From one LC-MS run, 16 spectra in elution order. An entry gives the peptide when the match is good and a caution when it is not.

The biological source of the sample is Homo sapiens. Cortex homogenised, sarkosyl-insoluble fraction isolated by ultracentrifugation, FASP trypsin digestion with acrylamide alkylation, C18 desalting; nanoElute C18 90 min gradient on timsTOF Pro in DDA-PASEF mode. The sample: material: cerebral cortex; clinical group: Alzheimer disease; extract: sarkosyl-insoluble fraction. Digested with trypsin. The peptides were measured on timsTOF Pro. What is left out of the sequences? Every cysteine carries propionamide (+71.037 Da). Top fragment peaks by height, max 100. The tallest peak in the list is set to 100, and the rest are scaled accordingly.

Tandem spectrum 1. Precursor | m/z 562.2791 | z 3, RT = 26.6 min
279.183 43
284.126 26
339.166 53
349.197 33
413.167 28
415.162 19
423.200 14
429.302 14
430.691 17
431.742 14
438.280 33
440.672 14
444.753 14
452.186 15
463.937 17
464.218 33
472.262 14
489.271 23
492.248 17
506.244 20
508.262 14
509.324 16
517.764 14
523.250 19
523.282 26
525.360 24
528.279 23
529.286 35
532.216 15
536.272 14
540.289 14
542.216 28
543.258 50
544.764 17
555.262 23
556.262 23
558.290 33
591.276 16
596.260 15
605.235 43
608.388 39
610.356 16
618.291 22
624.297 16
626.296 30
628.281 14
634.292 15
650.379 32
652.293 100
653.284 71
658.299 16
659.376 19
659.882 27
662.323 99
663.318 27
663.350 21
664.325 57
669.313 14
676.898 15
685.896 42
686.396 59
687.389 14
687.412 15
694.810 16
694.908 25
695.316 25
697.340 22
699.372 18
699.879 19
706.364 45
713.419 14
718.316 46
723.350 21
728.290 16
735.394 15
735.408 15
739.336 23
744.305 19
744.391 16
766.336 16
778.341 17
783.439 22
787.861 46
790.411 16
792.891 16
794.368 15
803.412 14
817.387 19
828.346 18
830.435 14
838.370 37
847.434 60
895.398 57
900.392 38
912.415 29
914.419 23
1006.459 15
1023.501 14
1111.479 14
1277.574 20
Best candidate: unassigned

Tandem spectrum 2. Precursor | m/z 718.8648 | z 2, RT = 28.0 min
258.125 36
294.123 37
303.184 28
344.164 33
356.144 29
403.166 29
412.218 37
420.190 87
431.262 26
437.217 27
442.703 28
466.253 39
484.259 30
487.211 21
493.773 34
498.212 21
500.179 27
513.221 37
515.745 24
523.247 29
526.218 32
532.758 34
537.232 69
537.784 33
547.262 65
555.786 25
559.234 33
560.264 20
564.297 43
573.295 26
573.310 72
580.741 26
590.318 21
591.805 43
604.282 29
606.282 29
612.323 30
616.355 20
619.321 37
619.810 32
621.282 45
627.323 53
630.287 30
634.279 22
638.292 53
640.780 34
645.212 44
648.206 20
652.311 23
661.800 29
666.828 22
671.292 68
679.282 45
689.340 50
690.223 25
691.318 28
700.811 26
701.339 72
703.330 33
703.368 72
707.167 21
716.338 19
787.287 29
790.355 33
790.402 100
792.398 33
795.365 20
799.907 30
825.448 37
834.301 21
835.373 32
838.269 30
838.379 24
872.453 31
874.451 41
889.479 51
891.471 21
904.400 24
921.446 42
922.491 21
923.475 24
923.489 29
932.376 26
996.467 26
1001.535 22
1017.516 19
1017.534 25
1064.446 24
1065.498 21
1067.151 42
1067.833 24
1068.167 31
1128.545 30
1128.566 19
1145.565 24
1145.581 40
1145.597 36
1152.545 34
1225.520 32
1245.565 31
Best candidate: YQQQVSSLEAQR
Estimated probability: 0.80
Not ruled out: something else, 0.20
Fragment ions:
b(3)-NH3 403.166
b(3) 420.190
y(10)-H2O 2+ 564.297
y(10) 2+ 573.295
b(5)-NH3 630.287
y(6) 703.368
b(6)-H2O 716.338
y(7) 790.402
y(8)-NH3 872.453
y(8) 889.479
y(9) 1017.534
y(10)-NH3 1128.566
y(10) 1145.597
b(11)-NH3 1245.565

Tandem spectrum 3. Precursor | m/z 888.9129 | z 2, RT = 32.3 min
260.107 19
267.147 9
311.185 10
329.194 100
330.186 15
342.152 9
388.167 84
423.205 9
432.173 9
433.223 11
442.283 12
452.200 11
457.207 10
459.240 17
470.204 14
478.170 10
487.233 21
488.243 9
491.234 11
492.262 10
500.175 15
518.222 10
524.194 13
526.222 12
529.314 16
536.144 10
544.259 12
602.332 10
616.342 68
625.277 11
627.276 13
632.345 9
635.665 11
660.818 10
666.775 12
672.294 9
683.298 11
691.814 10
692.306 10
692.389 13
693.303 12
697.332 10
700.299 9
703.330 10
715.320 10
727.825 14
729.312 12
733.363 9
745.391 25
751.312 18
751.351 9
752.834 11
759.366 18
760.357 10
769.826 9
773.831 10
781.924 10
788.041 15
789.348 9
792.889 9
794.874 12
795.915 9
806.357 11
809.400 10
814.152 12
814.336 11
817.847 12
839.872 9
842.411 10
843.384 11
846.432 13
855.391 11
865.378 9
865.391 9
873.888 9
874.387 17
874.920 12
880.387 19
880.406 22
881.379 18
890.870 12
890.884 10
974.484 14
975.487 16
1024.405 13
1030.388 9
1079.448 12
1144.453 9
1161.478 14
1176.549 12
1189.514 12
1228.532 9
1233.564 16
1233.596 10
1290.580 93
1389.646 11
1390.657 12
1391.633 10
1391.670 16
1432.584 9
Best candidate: MQQVGGNSQ[Deamidated]TESSLPGR
Estimated probability: 0.75
Not ruled out: MQQVGGN[Deamidated]SQTESSLPGR, 0.25
These differ only in where the modification sits.
Fragment ions, assuming the first:
b(2) 260.107
y(3)-H2O 311.185
y(3) 329.194
b(3) 388.167
NSQ[Deamidated]T internal 432.173
y(4) 442.283
a(4) 459.240
b(4)-NH3 470.204
b(4) 487.233
y(9) 2+ 488.243
y(5) 529.314
b(5) 544.259
y(6) 616.342
b(7) 715.320
y(7) 745.391
y(15) 2+ 759.366
y(8) 846.432
parent-NH3 2+ 880.406
y(9) 975.487
b(11)-NH3 1144.453
b(11) 1161.478
y(11) 1176.549
y(12) 1233.564
y(13) 1290.580
y(14) 1389.646
y(14) 13C 1390.657
y(14) 13C2 1391.670

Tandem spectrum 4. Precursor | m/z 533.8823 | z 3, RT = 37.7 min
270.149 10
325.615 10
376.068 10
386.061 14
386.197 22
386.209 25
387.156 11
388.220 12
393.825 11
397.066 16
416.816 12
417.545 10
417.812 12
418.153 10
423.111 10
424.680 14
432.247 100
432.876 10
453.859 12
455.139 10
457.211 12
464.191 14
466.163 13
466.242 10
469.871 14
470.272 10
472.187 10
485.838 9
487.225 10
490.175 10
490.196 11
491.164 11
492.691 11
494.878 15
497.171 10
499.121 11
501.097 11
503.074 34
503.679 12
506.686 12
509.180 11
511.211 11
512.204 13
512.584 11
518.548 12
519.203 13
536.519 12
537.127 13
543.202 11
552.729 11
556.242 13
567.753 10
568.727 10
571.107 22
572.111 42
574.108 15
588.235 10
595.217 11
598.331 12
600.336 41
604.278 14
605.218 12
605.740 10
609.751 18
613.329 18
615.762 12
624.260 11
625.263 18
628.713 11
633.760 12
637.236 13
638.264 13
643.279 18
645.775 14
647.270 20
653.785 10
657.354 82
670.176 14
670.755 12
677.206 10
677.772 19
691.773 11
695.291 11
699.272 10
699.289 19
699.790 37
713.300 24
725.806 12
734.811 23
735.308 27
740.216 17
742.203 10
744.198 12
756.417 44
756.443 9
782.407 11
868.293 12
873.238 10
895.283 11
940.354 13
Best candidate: MADEAVCVGPAPTSK + an iron(III) ion in place of three protons (+52.911 Da) (site open)
Estimated probability: 0.90
Not ruled out: none
Fragment ions:
APT internal 270.149
y(4) 432.247
b(5) 571.107
y(6) 600.336
y(7) 657.354
b(6) 670.176
y(13) 2+ 699.289
y(14)-H2O 2+ 725.806
y(14) 2+ 734.811
y(14) 2+ 13C 735.308
y(8) 756.417

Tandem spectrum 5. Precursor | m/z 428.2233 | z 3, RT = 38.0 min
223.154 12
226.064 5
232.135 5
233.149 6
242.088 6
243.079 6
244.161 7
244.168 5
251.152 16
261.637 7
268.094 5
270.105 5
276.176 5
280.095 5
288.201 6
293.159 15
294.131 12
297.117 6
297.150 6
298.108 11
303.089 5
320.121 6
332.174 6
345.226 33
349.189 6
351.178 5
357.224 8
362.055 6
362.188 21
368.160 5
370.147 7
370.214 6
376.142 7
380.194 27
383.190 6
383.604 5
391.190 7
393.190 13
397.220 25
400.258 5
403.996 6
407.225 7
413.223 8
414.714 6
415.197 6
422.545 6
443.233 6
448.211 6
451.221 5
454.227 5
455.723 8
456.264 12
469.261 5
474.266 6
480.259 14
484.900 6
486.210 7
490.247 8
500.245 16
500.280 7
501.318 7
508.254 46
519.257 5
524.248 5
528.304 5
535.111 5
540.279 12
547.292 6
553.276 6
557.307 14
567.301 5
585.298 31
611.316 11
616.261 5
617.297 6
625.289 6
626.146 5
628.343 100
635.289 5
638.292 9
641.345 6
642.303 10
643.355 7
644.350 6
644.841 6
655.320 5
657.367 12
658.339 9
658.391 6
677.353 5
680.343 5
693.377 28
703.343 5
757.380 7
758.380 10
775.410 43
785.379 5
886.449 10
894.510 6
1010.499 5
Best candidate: HLEQFAT[Dehydrated]EGLR
Estimated probability: 0.80
Not ruled out: HLEQFATE[Dehydrated]GLR, 0.10
These differ only in where the modification sits.
Fragment ions, assuming the first:
a(2) 223.154
b(2) 251.152
y(2) 288.201
y(3) 345.226
b(3)-H2O 362.188
b(3) 380.194
parent-NH3 3+ 422.545
y(8)-H2O 2+ 443.233
y(4)-H2O 456.264
y(4) 474.266
a(4) 480.259
b(4)-H2O 490.247
b(4) 508.254
y(5)-NH3 540.279
y(5) 557.307
y(6)-NH3 611.316
y(6) 628.343
b(5)-NH3 638.292
b(5) 655.320
y(7)-NH3 758.380
y(7) 775.410
y(8)-NH3 886.449

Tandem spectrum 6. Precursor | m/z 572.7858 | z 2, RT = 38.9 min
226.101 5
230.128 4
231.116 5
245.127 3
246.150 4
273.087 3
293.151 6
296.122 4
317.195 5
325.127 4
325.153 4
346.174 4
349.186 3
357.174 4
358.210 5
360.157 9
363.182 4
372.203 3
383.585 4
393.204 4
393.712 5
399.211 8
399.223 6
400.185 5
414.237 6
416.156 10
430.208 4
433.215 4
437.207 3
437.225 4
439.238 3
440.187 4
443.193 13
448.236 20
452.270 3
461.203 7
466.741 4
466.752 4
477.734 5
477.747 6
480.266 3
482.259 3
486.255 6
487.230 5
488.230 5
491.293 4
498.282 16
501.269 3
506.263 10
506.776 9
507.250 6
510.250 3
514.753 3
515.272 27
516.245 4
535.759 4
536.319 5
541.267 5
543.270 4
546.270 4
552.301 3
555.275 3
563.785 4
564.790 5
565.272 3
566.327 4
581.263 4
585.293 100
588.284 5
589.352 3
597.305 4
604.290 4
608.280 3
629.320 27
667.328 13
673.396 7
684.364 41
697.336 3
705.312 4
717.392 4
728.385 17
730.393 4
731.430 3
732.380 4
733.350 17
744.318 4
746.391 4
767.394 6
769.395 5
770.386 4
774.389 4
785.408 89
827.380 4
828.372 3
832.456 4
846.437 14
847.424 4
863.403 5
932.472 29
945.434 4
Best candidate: DPFTVHMAAR
Estimated probability: 0.99
Not ruled out: none
Fragment ions:
PF internal 245.127
y(5) 2+ 293.151
y(3) 317.195
PFT internal 346.174
b(3) 360.157
y(7) 2+ 393.204
b(4)-H2O 443.193
y(4) 448.236
b(4) 461.203
y(8) 2+ 466.741
y(9)-H2O 2+ 506.263
y(9) 2+ 515.272
parent-H2O 2+ 563.785
y(5) 585.293
y(6)-NH3 667.328
y(6) 684.364
b(6) 697.336
y(7)-H2O 767.394
y(7) 785.408
b(7) 828.372
y(8) 932.472

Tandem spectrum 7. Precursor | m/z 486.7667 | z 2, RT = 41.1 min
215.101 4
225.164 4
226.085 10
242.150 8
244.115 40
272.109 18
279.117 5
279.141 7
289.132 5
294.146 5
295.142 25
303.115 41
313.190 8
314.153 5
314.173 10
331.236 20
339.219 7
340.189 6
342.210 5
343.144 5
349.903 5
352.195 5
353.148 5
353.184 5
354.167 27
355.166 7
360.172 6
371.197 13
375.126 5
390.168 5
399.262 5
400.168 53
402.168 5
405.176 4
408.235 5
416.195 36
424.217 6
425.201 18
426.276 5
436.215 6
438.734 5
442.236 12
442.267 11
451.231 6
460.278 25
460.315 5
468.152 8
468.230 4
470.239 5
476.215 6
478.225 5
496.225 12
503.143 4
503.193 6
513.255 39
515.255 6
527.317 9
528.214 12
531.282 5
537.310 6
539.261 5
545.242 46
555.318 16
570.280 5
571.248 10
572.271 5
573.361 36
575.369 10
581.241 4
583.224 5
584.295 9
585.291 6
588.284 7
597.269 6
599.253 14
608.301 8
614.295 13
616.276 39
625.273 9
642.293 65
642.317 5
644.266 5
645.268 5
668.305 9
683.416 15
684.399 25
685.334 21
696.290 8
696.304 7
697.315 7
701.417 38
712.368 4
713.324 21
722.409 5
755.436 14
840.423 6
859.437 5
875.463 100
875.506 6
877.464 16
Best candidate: PCQLEALK
Estimated probability: 0.99
Not ruled out: none
Fragment ions:
QL internal 242.150
a(2) 244.115
b(2) 272.109
CQ internal 303.115
LEA internal 314.173
y(3) 331.236
y(6)-H2O 2+ 342.210
b(3) 400.168
CQL internal 416.195
y(4)-H2O 442.267
y(4) 460.278
b(4)-NH3 496.225
b(4) 513.255
CQLE internal 545.242
y(5) 573.361
a(5) 614.295
b(5)-NH3 625.273
b(5) 642.293
y(6)-H2O 683.416
y(6)-NH3 684.399
a(6) 685.334
b(6)-NH3 696.304
y(6) 701.417
b(6) 713.324
y(7) 875.463

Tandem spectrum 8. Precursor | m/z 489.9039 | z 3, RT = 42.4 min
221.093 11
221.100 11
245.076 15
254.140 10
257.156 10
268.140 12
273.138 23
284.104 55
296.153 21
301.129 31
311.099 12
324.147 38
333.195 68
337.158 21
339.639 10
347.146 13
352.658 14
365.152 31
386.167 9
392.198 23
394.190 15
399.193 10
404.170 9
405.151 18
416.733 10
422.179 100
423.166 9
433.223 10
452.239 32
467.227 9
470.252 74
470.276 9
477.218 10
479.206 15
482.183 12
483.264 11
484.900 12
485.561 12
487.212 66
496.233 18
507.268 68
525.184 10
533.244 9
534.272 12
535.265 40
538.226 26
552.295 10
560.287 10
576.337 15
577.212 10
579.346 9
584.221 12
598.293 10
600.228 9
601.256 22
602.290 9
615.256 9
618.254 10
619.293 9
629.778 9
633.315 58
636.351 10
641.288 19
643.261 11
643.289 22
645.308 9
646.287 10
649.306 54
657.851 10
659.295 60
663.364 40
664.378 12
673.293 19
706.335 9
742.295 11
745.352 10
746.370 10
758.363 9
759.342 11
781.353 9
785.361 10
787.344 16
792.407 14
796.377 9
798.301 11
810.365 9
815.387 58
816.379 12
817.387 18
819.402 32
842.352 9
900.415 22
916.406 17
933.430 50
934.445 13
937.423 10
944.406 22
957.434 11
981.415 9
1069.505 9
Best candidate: unidentified

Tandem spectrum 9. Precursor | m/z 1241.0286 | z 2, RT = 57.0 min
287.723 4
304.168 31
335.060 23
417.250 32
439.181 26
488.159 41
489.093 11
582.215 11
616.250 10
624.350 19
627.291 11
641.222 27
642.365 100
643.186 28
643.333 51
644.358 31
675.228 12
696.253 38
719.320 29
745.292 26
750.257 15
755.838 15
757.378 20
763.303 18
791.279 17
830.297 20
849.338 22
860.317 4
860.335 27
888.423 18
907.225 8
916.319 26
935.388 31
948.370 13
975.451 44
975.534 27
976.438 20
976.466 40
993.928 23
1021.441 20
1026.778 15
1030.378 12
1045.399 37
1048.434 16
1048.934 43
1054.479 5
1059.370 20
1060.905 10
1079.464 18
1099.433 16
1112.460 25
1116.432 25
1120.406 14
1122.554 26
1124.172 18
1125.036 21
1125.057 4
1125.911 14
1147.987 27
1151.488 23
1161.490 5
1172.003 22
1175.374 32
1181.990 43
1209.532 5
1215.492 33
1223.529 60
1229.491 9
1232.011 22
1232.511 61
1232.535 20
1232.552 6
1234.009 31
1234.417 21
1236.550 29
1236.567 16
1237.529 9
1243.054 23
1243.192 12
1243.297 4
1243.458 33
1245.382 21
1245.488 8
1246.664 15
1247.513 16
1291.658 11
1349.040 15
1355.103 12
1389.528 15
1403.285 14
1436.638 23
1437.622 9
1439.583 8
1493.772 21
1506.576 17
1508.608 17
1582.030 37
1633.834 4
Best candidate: SVAENDEN[Deamidated]GQAENFSMDPQLER
Estimated probability: 0.95
Not ruled out: none
Fragment ions:
y(3) 417.250
ENDE internal 488.159
b(6) 616.250
y(5)-H2O 624.350
y(5) 642.365
b(7) 745.292
y(6) 757.378
b(8) 860.335
y(7) 888.423
y(8) 975.451
b(10) 1045.399
b(11)-NH3 1099.433
y(19) 2+ 1112.460
b(11) 1116.432
y(20) 2+ 1147.987
parent-H2O 2+ 1232.011
parent-NH3 2+ 1232.511
y(10) 1236.567
b(12) 1245.488
y(12) 1436.638
b(14) 1506.576

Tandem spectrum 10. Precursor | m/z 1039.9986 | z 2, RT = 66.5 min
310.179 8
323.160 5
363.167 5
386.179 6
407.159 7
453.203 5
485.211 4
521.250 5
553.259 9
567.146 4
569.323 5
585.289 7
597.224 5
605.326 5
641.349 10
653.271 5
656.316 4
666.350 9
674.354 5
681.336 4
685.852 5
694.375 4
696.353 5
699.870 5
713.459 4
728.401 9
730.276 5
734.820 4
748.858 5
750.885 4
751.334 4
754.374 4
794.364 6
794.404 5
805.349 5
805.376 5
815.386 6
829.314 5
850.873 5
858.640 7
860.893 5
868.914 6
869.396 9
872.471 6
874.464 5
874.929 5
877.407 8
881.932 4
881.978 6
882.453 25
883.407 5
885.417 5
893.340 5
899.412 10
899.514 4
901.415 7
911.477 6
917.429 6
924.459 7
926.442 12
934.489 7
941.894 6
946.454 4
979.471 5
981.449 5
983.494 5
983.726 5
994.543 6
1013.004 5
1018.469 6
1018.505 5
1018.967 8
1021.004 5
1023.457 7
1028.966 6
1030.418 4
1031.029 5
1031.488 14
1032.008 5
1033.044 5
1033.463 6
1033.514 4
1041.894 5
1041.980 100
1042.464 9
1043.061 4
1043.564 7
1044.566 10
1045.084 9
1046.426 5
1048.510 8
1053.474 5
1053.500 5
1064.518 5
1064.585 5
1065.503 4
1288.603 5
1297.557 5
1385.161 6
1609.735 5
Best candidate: DLLQDAQDEKEQLNEYK
Estimated probability: 0.85
Not ruled out: something else, 0.15
Fragment ions:
y(2) 310.179
y(4) 553.259
b(5) 585.289
b(6) 656.316
y(5) 666.350
y(6) 794.404
y(13) 2+ 805.376
y(14)-NH3 2+ 860.893
y(14) 2+ 869.396
b(15) 2+ 885.417
b(8) 899.412
y(15)-NH3 2+ 917.429
parent-NH3 2+ 1031.488
y(8)-H2O 1033.514
y(13) 1609.735

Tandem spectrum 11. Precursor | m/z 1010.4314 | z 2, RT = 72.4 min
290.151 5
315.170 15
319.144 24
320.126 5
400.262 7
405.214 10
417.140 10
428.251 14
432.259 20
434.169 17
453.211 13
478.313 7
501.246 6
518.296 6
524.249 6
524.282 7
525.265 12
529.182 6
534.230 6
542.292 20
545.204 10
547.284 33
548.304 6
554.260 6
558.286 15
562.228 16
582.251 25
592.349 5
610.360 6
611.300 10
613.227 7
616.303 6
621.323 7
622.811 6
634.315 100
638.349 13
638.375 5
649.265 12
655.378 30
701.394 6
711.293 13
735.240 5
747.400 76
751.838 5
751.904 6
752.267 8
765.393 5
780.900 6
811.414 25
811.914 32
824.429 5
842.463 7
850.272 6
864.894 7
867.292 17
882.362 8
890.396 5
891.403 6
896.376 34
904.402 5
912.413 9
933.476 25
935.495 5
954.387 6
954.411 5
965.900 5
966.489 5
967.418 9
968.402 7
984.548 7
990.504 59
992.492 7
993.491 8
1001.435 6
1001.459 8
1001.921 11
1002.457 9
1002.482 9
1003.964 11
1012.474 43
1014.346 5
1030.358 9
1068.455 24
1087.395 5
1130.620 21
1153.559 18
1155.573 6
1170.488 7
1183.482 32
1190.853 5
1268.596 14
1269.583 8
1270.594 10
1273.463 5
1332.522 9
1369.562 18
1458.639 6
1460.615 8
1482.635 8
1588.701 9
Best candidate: not identified

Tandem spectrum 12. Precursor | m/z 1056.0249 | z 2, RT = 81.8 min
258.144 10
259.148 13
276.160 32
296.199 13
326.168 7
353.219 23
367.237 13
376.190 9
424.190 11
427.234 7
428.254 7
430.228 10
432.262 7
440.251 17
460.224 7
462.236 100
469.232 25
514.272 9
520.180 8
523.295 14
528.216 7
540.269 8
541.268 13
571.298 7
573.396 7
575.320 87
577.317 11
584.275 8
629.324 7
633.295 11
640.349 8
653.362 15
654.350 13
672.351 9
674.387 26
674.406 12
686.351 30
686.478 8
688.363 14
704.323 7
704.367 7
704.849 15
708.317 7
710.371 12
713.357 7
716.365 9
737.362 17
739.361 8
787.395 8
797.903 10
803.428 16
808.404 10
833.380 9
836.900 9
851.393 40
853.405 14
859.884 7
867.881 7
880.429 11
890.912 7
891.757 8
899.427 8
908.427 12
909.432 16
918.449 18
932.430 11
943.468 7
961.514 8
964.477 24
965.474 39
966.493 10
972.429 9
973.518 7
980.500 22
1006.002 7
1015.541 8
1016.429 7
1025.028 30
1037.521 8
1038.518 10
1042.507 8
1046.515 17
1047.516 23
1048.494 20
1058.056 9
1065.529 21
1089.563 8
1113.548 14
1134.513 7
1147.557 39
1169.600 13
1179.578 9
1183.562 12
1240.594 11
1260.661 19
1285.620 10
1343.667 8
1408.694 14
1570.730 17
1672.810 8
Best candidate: [Formyl]-AVIGSTYMLTQDEVLWEK
Estimated probability: 0.60
Not ruled out: AVIGST[Formyl]YMLTQDEVLWEK, 0.20; AVIGS[Formyl]TYMLTQDEVLWEK, 0.10
These differ only in where the modification sits.
Fragment ions, assuming the first:
y(2)-H2O 258.144
y(2) 276.160
y(3) 462.236
y(4) 575.320
y(5) 674.387
y(6) 803.428
b(8)-H2O 833.380
b(8) 851.393
y(7) 918.449
b(9) 964.477
y(8) 1046.515
parent-NH3 2+ 1047.516
b(10) 1065.529
y(9) 1147.557
y(10) 1260.661

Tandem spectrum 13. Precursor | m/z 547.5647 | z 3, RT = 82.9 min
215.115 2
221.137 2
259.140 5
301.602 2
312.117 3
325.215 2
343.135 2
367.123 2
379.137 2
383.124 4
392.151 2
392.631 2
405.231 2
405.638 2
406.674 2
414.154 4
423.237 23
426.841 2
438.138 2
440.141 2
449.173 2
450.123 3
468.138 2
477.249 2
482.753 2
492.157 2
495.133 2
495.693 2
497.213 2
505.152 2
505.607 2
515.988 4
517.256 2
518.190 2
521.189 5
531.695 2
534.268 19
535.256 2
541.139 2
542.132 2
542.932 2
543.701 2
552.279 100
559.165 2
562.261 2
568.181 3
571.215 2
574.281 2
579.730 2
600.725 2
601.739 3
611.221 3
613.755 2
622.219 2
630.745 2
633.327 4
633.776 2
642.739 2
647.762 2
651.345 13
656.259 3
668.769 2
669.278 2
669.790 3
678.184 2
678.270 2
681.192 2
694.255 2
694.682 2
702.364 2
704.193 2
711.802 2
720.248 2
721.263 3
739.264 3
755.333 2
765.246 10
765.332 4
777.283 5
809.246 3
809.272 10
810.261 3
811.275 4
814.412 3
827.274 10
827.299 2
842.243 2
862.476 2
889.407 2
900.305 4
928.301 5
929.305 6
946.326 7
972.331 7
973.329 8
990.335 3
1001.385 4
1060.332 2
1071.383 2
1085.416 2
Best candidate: ELPTAFDYVEFTR with an iron(III) ion in place of three protons (+52.911 Da); the site is not settled
Estimated probability: 0.40
Not ruled out: something else, 0.60
Fragment ions:
y(2)-NH3 259.140
y(3)-H2O 405.231
y(3) 423.237
y(4)-H2O 534.268
y(4)-NH3 535.256
y(4) 552.279
y(9) 2+ 600.725
y(5)-H2O 633.327
y(10)-NH3 2+ 642.739
y(5) 651.345
b(7)-H2O 809.272
y(6) 814.412
b(7) 827.274
b(8)-H2O 972.331
b(8)-H2O 13C 973.329
b(8) 990.335
b(9)-H2O 1071.383

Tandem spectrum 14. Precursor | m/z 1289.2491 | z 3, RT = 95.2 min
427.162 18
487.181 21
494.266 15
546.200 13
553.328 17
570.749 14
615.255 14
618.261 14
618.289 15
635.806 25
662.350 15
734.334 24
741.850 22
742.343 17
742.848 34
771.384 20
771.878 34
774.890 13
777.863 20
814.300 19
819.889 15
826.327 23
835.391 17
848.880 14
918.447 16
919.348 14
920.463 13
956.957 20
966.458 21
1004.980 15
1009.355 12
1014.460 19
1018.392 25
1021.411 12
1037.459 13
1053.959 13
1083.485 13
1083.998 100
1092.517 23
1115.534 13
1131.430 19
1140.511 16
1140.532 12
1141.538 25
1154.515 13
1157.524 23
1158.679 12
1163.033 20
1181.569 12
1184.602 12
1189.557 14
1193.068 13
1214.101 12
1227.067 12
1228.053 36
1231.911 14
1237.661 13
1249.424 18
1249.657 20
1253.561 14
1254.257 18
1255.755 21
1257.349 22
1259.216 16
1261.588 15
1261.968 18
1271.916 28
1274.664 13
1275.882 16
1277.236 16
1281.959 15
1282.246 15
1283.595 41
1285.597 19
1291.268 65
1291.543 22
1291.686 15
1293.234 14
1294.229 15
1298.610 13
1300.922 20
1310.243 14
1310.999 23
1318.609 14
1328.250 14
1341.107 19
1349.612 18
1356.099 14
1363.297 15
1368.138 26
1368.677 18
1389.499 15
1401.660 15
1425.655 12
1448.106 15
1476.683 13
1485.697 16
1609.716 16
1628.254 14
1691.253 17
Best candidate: GDQDAGACEVNPLACLPQAAACAPDLPAFSHGGFSHN selected as M+1
Estimated probability: 0.45
Not ruled out: GDQDAGACEVNPLACLPQ[Deamidated]AAACAPDLPAFSHGGFSHN, 0.10; something else, 0.45
A deamidated peptide is hard to tell from a heavier isotope of the unmodified one.
Fragment ions, assuming the first:
b(5) 487.181
y(11)-NH3 2+ 570.749
y(6) 618.261
y(12) 2+ 635.806
y(14) 2+ 741.850
y(21) 2+ 1083.485
b(11) 1131.430
y(11)-NH3 1140.511
y(11) 1157.524
y(23) 2+ 1227.067
y(12)-NH3 1253.561

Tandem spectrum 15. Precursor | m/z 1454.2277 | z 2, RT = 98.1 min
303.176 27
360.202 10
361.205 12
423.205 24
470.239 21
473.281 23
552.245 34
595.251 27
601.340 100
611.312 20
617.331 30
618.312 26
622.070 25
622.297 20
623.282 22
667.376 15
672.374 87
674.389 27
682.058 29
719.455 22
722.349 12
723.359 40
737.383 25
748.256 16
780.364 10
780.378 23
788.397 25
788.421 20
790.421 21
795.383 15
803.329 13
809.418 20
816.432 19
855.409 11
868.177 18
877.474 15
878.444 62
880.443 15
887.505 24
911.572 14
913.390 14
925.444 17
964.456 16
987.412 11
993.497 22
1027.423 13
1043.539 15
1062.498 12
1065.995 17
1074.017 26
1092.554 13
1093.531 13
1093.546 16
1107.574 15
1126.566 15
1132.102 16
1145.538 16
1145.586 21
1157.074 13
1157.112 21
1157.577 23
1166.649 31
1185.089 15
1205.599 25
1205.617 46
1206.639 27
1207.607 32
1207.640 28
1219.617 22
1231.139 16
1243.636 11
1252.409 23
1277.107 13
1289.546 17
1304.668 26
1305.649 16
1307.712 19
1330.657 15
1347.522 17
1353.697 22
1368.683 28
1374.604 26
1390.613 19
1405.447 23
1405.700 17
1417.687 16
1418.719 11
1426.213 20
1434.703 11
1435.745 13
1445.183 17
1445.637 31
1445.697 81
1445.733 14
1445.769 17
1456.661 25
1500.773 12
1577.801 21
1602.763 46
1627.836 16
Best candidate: VAEFFQGVDVIVNASSVEDIDAGAIGQR selected as M+1
Estimated probability: 0.80
Not ruled out: something else, 0.20
Fragment ions:
y(2) 303.176
y(3) 360.202
FFQ internal 423.205
y(4) 473.281
EFFQ internal 552.245
y(6) 601.340
y(7) 672.374
b(6) 722.349
b(6) 13C 723.359
b(8) 878.444
b(10) 1092.554
y(11)-H2O 1126.566
y(23) 2+ 1157.074
y(23) 2+ 13C 1157.577
b(11) 1205.617
y(12) 1243.636
b(12) 1304.668
y(13) 1330.657
y(26) 2+ 1368.683
y(14) 1417.687
b(13) 1418.719
y(16) 1602.763

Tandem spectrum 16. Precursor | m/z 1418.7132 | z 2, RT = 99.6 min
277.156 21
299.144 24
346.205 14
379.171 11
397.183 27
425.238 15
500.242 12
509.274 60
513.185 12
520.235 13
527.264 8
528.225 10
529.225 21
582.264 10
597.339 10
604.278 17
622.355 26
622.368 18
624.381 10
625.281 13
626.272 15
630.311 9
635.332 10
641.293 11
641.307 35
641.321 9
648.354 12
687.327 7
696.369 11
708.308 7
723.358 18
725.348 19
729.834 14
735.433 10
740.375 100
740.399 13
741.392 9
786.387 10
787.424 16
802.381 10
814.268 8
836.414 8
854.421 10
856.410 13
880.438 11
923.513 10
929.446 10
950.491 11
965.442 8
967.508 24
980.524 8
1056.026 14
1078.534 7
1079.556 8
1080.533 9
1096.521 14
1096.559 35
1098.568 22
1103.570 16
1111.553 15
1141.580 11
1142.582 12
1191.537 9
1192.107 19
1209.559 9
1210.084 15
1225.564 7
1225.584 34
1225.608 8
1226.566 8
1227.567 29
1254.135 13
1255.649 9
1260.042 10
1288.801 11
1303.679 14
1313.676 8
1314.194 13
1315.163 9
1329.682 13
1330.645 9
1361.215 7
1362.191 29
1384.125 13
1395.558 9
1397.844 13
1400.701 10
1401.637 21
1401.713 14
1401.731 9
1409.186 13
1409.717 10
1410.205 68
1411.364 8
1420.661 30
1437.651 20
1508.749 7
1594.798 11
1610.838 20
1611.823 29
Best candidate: NPNAMLVNLEEPLASTYQDILYQAK selected as M+1
Estimated probability: 0.80
Not ruled out: NPNAMLVNLEEPLASTYQ[Deamidated]DILYQAK, 0.10; something else, 0.10
A deamidated peptide is hard to tell from a heavier isotope of the unmodified one.
Fragment ions, assuming the first:
y(3) 346.205
b(4)-H2O 379.171
b(4) 397.183
y(4) 509.274
PNAML internal 527.264
b(5) 528.225
b(5) 13C 529.225
y(5) 622.355
b(6) 641.307
b(7)-NH3 723.358
y(6) 735.433
b(7) 740.375
b(8)-H2O 836.414
b(8) 854.421
b(9)-NH3 950.491
b(9) 967.508
b(10)-H2O 1078.534
b(10) 1096.559
y(9) 1141.580
y(9) 13C 1142.582
b(11) 1225.584
y(10)-NH3 1225.608
y(22) 2+ 1255.649
y(23)-H2O 2+ 1303.679
y(11) 1329.682
y(24) 2+ 1361.215
y(12) 1400.701
y(12) 13C 1401.713
parent-H2O 2+ 1409.186
parent-NH3 2+ 1409.717
y(14) 1610.838